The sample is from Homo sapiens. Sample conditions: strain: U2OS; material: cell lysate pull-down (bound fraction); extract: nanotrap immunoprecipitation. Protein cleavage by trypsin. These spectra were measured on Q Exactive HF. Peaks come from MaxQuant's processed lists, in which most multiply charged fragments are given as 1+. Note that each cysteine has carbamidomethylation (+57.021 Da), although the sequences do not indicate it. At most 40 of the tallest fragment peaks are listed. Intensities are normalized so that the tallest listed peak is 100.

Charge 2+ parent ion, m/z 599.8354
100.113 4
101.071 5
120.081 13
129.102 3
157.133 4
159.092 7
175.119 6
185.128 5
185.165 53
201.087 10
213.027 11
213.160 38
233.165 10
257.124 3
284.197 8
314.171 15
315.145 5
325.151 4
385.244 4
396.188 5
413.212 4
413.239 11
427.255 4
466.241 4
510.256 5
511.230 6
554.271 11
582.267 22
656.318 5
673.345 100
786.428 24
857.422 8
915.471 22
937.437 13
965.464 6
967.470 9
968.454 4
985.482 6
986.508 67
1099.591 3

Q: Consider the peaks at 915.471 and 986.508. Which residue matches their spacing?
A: The interval measures 71.037 and matches alanine (A), residue mass 71.037.

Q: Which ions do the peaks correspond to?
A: 175.119 y1 +R, 673.345 y5, 786.428 y6 +L, 915.471 y7 +E, 986.508 y8 +A, 1099.591 y9 +L, 213.160 b2 +VL, 284.197 b3 +A, 413.239 b4 +E, 656.318 y5-NH3, 185.165 a2, 385.244 a4, 157.133 int(LA-CO), 185.128 int(LA), 201.087 int(AE), 314.171 int(LAE), 427.255 int(LAEL), 101.071 immonium Q

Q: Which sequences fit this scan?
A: VLAELPQCLR - very strong, 99%

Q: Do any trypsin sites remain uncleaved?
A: Missed cleavages: none.